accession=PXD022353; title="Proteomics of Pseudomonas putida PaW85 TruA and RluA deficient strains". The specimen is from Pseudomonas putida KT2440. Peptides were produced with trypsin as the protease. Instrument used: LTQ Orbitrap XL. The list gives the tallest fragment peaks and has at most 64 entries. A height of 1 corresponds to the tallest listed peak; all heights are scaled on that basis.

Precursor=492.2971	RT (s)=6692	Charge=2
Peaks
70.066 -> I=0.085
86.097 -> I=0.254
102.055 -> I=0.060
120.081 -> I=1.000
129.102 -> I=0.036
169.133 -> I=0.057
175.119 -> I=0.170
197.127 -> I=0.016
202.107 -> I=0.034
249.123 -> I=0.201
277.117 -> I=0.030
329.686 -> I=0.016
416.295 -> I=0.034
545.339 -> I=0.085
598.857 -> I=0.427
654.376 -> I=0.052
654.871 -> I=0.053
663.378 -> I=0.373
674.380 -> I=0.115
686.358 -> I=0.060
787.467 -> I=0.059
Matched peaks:
ion	m/z
Imm-P	70.066
Imm-L/I	86.097
Imm-E	102.055
a2	169.133
y1	175.119
b2	197.127
y3	416.295
y4	545.339
y5	674.380
y6	787.467
ID: PVIEELKR
Estimated confidence: firm
Runners-up: none
Chemical formula: C44H78N12O13; Calculated monoisotopic mass: 982.5811 Da; Precursor error: -1.5 ppm; Matched intensity: 29%; Cleavages seen: 5 of 7; Source protein: Small ribosomal subunit protein uS8 (rpsH, Q88QM1); Residues: 70-77; Species: Pseudomonas putida; Measured neutral mass: 982.580 Da; Order not fixed by the main ion series: P1-V2, L6-K7